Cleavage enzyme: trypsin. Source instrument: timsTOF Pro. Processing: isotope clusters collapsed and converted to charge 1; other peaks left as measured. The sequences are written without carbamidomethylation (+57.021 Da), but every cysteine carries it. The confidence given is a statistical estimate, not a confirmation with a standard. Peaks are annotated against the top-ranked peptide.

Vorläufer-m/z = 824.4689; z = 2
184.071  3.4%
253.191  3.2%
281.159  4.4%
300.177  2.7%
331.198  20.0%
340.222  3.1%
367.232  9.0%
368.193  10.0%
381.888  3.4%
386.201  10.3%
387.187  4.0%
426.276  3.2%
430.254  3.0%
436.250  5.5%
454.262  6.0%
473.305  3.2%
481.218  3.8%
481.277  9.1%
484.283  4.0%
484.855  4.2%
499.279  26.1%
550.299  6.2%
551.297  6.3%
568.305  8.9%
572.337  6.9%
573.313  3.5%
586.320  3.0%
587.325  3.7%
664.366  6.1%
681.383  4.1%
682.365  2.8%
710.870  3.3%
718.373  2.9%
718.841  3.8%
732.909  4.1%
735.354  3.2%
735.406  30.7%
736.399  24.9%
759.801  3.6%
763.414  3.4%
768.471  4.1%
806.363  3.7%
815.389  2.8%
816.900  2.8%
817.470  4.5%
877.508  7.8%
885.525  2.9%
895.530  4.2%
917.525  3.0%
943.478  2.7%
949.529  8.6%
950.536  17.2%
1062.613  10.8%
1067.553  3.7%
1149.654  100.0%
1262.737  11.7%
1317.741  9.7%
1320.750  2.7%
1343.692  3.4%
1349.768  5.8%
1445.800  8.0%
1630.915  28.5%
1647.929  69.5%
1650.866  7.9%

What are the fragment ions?
y3 +SPK (331.198), y5 +QL (572.337), y6 +Y (735.406), y7 +K(+86.04) (949.529), y8 +L (1062.613), y9 +S (1149.654), y10 +I (1262.737), y11 +S (1349.768), b4 (386.201), b6 +IS (586.320), b11 (1317.741), y4-H2O (426.276), y6-NH3 (718.373), y12-H2O (1445.800), b3-H2O (281.159), b4-H2O (368.193), b5-H2O (481.277), b6-H2O (568.305), b8-H2O (895.530), precursor (1647.929)

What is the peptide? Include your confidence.
LANSISLK(+86.04)YQLSPK (0.90)

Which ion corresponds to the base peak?
m/z 1149.654 is assigned as y9, that is, the last 9 residues (SLKYQLSPK), charge 1+.

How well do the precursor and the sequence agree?
Since the calculated m/z is 824.4694, the error works out to -0.7 ppm.

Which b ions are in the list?
b4, b6 and b11.